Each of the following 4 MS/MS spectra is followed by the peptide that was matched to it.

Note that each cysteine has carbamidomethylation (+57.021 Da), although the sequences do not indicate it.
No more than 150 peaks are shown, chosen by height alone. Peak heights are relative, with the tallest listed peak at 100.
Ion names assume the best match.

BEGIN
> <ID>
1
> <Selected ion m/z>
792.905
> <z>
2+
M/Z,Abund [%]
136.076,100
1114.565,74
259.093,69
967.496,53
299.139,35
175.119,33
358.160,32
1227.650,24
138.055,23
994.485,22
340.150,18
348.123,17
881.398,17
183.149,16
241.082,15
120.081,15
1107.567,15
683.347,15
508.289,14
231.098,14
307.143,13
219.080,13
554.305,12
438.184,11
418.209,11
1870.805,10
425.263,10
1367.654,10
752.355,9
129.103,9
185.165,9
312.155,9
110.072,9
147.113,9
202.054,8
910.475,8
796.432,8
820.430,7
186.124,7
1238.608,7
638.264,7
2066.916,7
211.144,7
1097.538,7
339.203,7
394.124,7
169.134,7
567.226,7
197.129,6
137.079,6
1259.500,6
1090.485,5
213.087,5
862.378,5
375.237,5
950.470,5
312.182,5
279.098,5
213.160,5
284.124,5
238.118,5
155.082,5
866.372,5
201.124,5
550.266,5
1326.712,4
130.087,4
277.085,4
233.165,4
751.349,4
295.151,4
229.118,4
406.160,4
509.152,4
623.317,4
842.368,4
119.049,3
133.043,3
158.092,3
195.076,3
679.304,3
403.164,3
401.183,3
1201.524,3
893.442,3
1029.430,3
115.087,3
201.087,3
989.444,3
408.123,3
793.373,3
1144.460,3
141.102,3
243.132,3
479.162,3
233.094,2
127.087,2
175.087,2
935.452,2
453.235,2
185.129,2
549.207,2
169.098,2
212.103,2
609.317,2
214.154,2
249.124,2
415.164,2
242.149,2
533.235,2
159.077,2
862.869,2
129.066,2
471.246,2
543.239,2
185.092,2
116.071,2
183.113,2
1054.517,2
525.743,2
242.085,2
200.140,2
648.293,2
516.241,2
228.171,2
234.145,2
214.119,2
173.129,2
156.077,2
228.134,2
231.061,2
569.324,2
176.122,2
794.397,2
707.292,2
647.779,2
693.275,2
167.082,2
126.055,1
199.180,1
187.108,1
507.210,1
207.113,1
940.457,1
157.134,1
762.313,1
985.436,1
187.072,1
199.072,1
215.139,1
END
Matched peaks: y1 = 175.119; y2 = 312.182; y3 = 425.263; y4 = 554.305; y5 = 683.347; y6 = 796.432; y7 = 910.475; y8 = 967.496; y9 = 1114.565; y10 = 1227.650; y11 = 1326.712; b2 = 259.093; b3 = 358.160; b4 = 471.246; y1-NH3 = 158.092; y2-NH3 = 295.151; y7-NH3 = 893.442; y8-NH3 = 950.470; y9-NH3 = 1097.538; b2-H2O = 241.082; b3-H2O = 340.150; b4-H2O = 453.235; a2 = 231.098; int(VI-CO) = 185.165; int(NI-CO) = 200.140; int(EV-CO) = 201.124; int(VI) = 213.160; int(IE-CO) = 215.139; int(NI) = 228.134; int(EV) = 229.118; int(IE) = 243.132; imm. H = 110.072; imm. F = 120.081; y1 isotope = 176.122; b2-H2O isotope = 242.085
Putative peptide: EEVIFGNIEEIHR
Confidence: 0.99
Modifications: none; Calculated mass: 1583.7944 Da; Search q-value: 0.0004; Neutral mass: 1583.795 Da

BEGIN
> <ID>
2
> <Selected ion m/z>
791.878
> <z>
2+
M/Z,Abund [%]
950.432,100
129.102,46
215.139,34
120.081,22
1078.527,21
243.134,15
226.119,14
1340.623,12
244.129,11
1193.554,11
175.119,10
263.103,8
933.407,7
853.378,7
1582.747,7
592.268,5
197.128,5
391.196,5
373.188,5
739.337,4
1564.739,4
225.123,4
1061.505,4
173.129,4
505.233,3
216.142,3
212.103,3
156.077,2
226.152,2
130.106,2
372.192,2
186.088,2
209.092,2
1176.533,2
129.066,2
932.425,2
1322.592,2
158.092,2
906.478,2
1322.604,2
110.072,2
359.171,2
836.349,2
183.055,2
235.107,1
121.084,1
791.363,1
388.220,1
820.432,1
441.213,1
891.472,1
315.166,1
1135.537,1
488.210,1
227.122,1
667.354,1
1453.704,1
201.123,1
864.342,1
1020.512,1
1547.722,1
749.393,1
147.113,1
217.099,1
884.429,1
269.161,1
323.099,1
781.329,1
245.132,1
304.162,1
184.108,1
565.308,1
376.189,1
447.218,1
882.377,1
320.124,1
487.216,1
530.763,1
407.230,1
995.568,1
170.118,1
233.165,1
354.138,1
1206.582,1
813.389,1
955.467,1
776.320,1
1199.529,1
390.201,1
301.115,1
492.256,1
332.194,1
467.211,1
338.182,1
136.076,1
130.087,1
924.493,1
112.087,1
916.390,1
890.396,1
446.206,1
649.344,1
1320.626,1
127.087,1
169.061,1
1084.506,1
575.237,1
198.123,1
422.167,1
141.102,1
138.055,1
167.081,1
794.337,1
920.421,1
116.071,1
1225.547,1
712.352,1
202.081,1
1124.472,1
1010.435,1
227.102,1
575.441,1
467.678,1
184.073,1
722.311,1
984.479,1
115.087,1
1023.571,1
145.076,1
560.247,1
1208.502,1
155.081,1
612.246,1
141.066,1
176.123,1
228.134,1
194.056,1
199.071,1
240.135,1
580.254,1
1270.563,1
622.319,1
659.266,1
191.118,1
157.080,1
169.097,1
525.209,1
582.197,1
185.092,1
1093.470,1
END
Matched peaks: y1 = 175.119; y2 = 304.162; y3 = 391.196; y5 = 592.268; y6 = 739.337; y7 = 853.378; y8 = 950.432; y10 = 1193.554; y11 = 1340.623; y12 = 1453.704; b2 = 243.134; b3 = 390.201; b4 = 505.233; b9 = 1078.527; y1-NH3 = 158.092; y4-NH3 = 488.210; y5-NH3 = 575.237; y6-NH3 = 722.311; y7-NH3 = 836.349; y8-H2O = 932.425; y8-NH3 = 933.407; y8-NH3^2 = 467.211; y10-NH3 = 1176.533; y11-H2O = 1322.604; b2-H2O = 225.123; b3-H2O = 372.192; b4-H2O = 487.216; b9-H2O^2 = 530.763; a2 = 215.139; prec = 1582.747; int(SN-H2O) = 184.073; int(PN-CO) = 184.108; int(SN) = 202.081; int(PN) = 212.103; int(FS-H2O) = 217.099; int(FS) = 235.107; int(DK) = 244.129; int(FD) = 263.103; int(PNF) = 359.171; int(IFD) = 376.189; int(PNFS) = 446.206; int(PNFSN) = 560.247; imm. R-NH3 = 112.087; imm. F = 120.081; imm. F isotope = 121.084; y1 isotope = 176.123; a2 isotope = 216.142; int(DK) isotope = 245.132
Putative peptide: EIFDKPNFSNSER
Confidence: 0.99
Modifications: none; Calculated mass: 1581.7423 Da; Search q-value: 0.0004; Neutral mass: 1581.741 Da

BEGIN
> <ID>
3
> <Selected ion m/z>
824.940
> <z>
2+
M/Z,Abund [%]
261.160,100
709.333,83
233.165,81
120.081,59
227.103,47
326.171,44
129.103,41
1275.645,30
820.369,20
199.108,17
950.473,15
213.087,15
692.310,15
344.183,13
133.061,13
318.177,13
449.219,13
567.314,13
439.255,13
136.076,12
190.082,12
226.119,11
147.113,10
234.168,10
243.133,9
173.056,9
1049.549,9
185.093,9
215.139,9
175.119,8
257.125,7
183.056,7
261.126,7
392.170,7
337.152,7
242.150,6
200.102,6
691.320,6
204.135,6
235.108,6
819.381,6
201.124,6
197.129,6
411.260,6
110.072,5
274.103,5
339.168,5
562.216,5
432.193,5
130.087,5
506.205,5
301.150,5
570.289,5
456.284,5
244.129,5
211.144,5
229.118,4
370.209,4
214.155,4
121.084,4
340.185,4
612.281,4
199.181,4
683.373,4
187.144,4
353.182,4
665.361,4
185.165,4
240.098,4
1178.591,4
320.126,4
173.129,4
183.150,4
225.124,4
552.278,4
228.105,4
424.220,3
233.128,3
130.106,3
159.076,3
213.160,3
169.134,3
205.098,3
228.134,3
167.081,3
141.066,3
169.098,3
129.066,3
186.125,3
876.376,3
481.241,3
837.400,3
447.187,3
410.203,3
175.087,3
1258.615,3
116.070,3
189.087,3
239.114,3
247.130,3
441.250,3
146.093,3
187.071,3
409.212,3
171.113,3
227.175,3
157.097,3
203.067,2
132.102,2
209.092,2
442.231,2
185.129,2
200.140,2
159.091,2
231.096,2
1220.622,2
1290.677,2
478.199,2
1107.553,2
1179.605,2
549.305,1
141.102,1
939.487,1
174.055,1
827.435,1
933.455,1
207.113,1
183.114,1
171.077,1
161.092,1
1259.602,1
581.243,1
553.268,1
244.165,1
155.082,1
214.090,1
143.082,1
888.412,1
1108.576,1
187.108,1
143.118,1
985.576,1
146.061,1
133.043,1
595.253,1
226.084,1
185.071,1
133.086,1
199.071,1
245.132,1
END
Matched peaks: y1 = 147.113; y2 = 204.135; y3 = 318.177; y4 = 449.219; y5 = 612.281; y6 = 709.333; y7 = 837.400; y8 = 950.473; y9 = 1049.549; y10 = 1178.591; y11 = 1275.645; b2 = 261.160; y1-H2O = 129.103; y1-NH3 = 130.087; y2-H2O = 186.125; y2-NH3 = 187.108; y3-NH3 = 301.150; y4-NH3 = 432.193; y5-NH3 = 595.253; y6-NH3 = 692.310; y7-NH3 = 820.369; y8-NH3 = 933.455; y11-NH3 = 1258.615; a2 = 233.165; int(IP-CO) = 183.150; int(VL-CO) = 185.165; int(PE-CO) = 199.108; int(EV-CO) = 201.124; int(PE-H2O) = 209.092; int(IP) = 211.144; int(VL) = 213.160; int(LQ-CO) = 214.155; int(QP) = 226.119; int(PE) = 227.103; int(EV) = 229.118; int(PY-CO) = 233.128; int(LQ) = 242.150; int(PY) = 261.126; int(PEV) = 326.171; int(IPE) = 340.185; int(IPEV) = 439.255; int(PYMN) = 506.205; int(PEVLQ) = 567.314; imm. F = 120.081; imm. Y = 136.076; imm. F isotope = 121.084; y1-H2O isotope = 130.106; int(PE) isotope = 228.105; a2 isotope = 234.168
Putative peptide: IFIPEVLQPYMNGK
Confidence: 0.99
Modifications: none; Calculated mass: 1647.8695 Da; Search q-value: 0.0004; Neutral mass: 1647.865 Da

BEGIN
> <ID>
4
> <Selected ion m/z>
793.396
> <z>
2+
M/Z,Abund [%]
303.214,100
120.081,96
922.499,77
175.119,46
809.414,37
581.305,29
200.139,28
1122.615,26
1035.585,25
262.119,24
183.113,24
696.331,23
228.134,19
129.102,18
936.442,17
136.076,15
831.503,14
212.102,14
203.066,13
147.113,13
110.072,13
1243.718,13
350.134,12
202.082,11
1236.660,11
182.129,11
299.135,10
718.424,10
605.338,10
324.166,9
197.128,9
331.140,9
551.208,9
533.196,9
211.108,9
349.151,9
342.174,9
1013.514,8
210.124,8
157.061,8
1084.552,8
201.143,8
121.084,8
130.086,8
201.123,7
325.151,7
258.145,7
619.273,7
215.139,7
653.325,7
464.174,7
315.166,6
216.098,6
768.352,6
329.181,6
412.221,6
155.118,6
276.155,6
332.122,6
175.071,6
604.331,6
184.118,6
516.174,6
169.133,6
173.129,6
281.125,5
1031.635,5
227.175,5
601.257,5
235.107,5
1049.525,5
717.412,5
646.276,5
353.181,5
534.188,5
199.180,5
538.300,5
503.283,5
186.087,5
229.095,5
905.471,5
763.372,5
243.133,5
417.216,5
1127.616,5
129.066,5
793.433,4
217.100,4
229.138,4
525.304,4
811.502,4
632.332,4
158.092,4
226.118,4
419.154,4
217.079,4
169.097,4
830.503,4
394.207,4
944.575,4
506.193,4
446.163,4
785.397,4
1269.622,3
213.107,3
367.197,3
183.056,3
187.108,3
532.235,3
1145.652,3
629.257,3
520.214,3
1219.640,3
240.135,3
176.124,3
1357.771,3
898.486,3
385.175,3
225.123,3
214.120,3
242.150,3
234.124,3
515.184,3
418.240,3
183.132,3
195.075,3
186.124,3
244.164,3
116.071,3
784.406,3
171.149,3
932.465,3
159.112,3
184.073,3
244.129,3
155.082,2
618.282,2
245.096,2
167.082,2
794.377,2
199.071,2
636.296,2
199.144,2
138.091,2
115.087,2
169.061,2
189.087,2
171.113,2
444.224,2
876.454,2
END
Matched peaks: y1 = 175.119; y2 = 303.214; y3 = 418.240; y4 = 581.305; y5 = 696.331; y6 = 809.414; y7 = 922.499; y8 = 1035.585; y9 = 1122.615; y10 = 1236.660; b2 = 203.066; b3 = 350.134; b4 = 464.174; b5 = 551.208; y1-NH3 = 158.092; y7-NH3 = 905.471; y10-NH3 = 1219.640; b3-H2O = 332.122; b4-H2O = 446.163; b5-H2O = 533.196; b5-NH3 = 534.188; a2 = 175.071; int(SI-CO) = 173.129; int(SI-H2O) = 183.113; int(NS-H2O) = 184.073; int(IL-CO) = 199.180; int(SI) = 201.123; int(NS) = 202.082; int(IL) = 227.175; int(FN-CO) = 234.124; int(DK) = 244.129; int(FN) = 262.119; int(NSI) = 315.166; int(FNS-H2O) = 331.140; int(FNS) = 349.151; imm. F = 120.081; imm. Y = 136.076; imm. F isotope = 121.084; y1 isotope = 176.124; int(SI-H2O) isotope = 184.118
Putative peptide: SDFNSILLDYDKR
Confidence: 0.99
Modifications: none; Calculated mass: 1584.7784 Da; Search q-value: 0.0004; Neutral mass: 1584.777 Da

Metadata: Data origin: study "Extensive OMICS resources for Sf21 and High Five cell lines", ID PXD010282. The study's record names Spodoptera frugiperda and Trichoplusia ni. The enzyme used for digestion was trypsin. These are deconvoluted peaks, so an ion of higher charge, the precursor included, can appear at its 1+ m/z.